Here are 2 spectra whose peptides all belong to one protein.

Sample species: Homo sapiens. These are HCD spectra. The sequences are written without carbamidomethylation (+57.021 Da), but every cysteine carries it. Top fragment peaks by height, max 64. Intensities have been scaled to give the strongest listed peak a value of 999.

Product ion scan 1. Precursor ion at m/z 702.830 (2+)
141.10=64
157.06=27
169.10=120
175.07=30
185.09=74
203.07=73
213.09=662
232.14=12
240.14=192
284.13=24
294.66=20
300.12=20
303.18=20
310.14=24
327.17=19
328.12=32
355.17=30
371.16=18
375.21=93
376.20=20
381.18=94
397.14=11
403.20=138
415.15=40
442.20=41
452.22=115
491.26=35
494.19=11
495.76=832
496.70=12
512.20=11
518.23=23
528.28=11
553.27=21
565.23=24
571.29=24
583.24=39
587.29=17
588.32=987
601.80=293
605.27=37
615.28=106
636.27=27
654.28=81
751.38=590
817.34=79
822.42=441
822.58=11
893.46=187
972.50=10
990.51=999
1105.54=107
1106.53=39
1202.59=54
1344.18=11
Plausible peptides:
1) SDPDPAAYPSTAGR (99%)
Marked peaks: 232.14 y(2), 303.18 y(3), 491.26 y(5), 588.32 y(6), 751.38 y(7), 376.20 y(7)++, 822.42 y(8), 893.46 y(9), 990.51 y(10), 495.76 y(10)++, 1105.54 y(11), 553.27 y(11)++, 1202.59 y(12), 601.80 y(12)++, 203.07 b(2), 300.12 b(3), 415.15 b(4), 512.20 b(5), 583.24 b(6), 654.28 b(7), 817.34 b(8), 571.29 y(6)-NH3, 403.20 y(8)-NH3++, 972.50 y(10)-H2O, 397.14 b(4)-H2O, 494.19 b(5)-H2O, 565.23 b(6)-H2O, 636.27 b(7)-H2O, 175.07 a(2), 141.10 int(PA-CO), 169.10 int(PA), 185.09 int(PS), 213.09 int(DP), 240.14 int(PAA), 284.13 int(DPA), 310.14 int(PDP), 328.12 int(DPD), 355.17 int(DPAA), 381.18 int(PDPA), 452.22 int(PDPAA), 587.29 int(PAAYPS), 615.28 int(PDPAAY)

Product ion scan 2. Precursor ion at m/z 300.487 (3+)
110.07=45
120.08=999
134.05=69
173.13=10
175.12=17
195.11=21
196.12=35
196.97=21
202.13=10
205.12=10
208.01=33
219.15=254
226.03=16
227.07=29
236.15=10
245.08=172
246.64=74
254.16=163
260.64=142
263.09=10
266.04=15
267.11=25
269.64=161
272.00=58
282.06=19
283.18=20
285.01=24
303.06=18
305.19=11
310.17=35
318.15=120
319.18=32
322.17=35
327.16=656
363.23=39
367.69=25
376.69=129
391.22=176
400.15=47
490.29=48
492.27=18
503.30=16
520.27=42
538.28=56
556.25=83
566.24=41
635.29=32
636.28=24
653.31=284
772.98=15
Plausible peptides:
1) FVPRHED (99%)
Marked peaks: 134.05 y(1), 263.09 y(2), 400.15 y(3), 556.25 y(4), 653.31 y(5), 327.16 y(5)++, 376.69 y(6)++, 245.08 y(2)-H2O, 635.29 y(5)-H2O, 636.28 y(5)-NH3, 318.15 y(5)-H2O++, 367.69 y(6)-H2O++, 219.15 a(2), 254.16 int(PR), 267.11 int(HE), 391.22 int(PRH), 490.29 int(VPRH), 520.27 int(PRHE), 110.07 immonium H, 120.08 immonium F

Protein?
C-Jun-amino-terminal kinase-interacting protein 1 (MAPK8IP1, Q9UQF2).

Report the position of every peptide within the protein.
SDPDPAAYPSTAGR (311-324), FVPRHED (499-505).

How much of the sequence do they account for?
Sequence coverage: 21/711 residues, 3%.